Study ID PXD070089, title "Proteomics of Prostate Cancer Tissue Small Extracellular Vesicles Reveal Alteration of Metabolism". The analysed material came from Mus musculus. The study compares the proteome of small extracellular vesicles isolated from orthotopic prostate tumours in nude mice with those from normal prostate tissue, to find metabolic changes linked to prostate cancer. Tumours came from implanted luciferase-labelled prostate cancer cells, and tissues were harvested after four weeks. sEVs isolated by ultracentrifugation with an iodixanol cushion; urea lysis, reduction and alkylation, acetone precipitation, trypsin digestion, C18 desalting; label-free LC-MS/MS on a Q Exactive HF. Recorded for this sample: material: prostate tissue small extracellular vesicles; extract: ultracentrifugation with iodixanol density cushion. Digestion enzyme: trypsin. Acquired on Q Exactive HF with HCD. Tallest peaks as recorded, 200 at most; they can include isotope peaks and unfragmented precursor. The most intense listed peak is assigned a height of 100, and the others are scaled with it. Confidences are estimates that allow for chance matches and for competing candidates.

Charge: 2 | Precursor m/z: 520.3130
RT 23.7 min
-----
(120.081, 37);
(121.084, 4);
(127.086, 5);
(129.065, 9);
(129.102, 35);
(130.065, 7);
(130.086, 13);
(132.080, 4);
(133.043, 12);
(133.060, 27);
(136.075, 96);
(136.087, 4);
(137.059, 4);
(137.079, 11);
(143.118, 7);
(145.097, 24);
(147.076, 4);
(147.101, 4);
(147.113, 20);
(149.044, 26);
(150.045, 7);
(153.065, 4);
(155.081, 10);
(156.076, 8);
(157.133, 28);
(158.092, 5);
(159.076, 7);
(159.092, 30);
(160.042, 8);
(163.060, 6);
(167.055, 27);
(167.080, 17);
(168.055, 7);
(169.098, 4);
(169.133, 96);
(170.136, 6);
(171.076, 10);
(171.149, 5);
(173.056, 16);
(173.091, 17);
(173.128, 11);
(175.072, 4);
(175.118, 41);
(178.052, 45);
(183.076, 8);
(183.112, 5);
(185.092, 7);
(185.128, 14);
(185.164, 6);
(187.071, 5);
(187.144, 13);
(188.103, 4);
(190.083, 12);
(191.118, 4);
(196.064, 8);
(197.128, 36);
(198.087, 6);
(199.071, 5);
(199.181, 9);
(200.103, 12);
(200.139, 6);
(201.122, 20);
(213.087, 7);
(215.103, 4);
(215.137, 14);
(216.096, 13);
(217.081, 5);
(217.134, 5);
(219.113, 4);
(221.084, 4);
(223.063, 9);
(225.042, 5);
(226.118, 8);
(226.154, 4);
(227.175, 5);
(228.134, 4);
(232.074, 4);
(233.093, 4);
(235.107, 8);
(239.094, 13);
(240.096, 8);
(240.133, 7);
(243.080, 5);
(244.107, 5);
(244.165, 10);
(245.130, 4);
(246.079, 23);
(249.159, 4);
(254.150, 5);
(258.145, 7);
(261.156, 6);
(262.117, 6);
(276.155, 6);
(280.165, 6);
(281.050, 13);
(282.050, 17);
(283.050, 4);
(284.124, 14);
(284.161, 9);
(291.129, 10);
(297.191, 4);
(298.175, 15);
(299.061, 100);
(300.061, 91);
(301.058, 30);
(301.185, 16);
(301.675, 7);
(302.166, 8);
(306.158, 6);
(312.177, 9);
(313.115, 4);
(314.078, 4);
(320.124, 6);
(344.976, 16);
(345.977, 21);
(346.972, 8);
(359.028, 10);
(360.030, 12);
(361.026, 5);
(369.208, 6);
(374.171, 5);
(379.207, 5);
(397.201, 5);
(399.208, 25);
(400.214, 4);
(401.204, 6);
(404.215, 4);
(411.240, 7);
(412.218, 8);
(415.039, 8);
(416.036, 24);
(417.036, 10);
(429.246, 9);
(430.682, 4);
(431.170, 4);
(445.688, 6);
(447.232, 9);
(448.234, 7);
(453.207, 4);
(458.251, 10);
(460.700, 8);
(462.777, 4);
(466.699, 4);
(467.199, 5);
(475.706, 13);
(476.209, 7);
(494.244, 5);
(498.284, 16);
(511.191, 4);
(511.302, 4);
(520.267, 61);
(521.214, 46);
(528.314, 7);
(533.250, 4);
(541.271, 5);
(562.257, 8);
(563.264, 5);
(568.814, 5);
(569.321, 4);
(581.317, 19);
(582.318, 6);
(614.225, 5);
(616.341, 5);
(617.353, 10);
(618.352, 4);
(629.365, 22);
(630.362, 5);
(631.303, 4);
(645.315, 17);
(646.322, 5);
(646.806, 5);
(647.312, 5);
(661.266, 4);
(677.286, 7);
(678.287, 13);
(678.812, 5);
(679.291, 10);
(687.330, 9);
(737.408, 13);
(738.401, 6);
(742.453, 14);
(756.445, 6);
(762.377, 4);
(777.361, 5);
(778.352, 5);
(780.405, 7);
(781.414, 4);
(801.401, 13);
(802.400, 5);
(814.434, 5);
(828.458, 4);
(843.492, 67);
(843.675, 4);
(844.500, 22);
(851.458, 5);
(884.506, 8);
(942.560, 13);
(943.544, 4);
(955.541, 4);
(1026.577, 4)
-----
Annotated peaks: {"147.113": "y1+", "244.165": "y2+", "301.185": "y3+", "429.246": "y4+", "528.314": "y5+", "629.365": "y6+", "742.453": "y7+", "843.492": "y8+", "942.560": "y9+", "197.128": "b2+", "298.175": "b3+", "129.102": "y1-H2O+", "130.086": "y1-NH3+", "226.154": "y2-H2O+", "284.161": "y3-NH3+", "412.218": "y4-NH3+", "462.777": "y9-H2O++", "280.165": "b3-H2O+", "169.133": "a2+", "511.302": "parent-H2O++", "170.136": "a2+ isotope", "844.500": "y8+ isotope"}
Peptide call: PVTITVQGPK (99%)
Theoretical neutral mass: 1038.6073 Da
Mass error: +3.9 ppm
Explained intensity: 18%
Order not fixed by the main ion series: none